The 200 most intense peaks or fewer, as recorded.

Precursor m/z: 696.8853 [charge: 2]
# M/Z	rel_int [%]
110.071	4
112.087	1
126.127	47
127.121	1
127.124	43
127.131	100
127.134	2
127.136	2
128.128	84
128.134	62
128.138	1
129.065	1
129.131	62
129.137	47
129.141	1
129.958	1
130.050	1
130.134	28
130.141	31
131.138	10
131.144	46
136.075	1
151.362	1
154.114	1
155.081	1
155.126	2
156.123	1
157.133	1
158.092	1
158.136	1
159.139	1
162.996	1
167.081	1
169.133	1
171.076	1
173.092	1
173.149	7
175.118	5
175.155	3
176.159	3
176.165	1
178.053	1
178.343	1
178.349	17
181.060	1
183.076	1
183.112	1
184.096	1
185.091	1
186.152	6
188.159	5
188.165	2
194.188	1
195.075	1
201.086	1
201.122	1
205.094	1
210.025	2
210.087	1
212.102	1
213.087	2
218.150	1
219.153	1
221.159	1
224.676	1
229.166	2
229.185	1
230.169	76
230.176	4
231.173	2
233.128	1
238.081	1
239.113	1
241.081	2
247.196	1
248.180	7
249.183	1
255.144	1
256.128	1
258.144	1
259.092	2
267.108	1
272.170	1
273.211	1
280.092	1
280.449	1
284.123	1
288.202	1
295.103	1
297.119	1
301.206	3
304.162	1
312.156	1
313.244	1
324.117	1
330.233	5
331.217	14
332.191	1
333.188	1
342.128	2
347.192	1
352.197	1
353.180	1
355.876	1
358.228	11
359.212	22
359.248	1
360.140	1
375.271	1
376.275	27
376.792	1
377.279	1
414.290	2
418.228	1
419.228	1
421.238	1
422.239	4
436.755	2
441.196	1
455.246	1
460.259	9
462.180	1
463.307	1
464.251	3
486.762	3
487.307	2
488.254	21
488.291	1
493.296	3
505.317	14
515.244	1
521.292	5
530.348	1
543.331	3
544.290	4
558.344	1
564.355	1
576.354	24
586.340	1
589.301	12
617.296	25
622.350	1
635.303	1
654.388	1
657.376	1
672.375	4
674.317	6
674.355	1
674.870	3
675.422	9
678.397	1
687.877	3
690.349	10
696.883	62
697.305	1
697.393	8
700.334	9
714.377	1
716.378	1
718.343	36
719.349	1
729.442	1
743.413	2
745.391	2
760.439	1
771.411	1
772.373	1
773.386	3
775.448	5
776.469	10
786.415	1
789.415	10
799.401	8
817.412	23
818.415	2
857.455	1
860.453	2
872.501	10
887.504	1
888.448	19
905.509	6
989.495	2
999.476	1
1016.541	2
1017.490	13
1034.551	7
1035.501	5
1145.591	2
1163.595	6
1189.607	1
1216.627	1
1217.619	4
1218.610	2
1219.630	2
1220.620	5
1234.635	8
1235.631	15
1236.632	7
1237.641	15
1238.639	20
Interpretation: [+229.1629]-EEETVAEK[+229.1629]
Probability correct: 0.99
PTMs: a TMT 6/10/11-plex tag on the N-terminus and a TMT 6/10/11-plex tag on K8 | Molecular formula: C54[13C]8H103N11[15N]2O22 | Backbone bonds with an ion: 7 of 7 | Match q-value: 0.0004 | Organism: Homo sapiens | Order taken from the database: none
Matched peaks: tag reporter (126.127) | tag reporter (127.121) | tag reporter (127.124) | tag reporter (127.131) | tag reporter (127.134) | tag reporter (127.136) | tag reporter (128.128) | tag reporter (128.134) | tag reporter (128.138) | tag reporter (129.131) | tag reporter (129.137) | tag reporter (129.141) | tag reporter (130.134) | tag reporter (130.141) | tag reporter (131.138) | tag reporter (131.144) | int AE-CO (173.092) | int AE-H2O (183.076) | int TV-H2O (183.112) | int AE (201.086) | int TV (201.122) | cleaved tag (230.169) | cleaved tag isotope (231.173) | int EE-H2O (241.081) | int EE (259.092) | a1 (331.217) | int EET-H2O (342.128) | b1 (359.212) | y1-NH3 (359.248) | int EET (360.140) | y1 (376.275) | y1 isotope (377.279) | a2 (460.259) | y2-H2O (487.307) | b2 (488.254) | y2-NH3 (488.291) | y2 (505.317) | y3-H2O (558.344) | y3 (576.354) | a3 (589.301) | b3 (617.296) | y4 (675.422) | precursor-H2O++ (687.877) | a4 (690.349) | precursor++ (696.883) | b4-H2O (700.334) | b4 (718.343) | b4 isotope (719.349) | y5 (776.469) | a5 (789.415) | b5-H2O (799.401) | b5 (817.412) | b5 isotope (818.415) | a6 (860.453) | y6-H2O (887.504) | b6 (888.448) | y6 (905.509) | a7 (989.495) | b7-H2O (999.476) | y7-H2O (1016.541) | b7 (1017.490) | y7 (1034.551)

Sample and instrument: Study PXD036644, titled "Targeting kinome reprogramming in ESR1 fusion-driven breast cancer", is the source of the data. Species in the dataset: Homo sapiens and Mus musculus. Sample details: material: patient-derived xenograft tumor; clinical group: ER-positive breast cancer; fraction: 04. Protease: trypsin. Spectra were acquired by HCD fragmentation; the instrument was LTQ Orbitrap.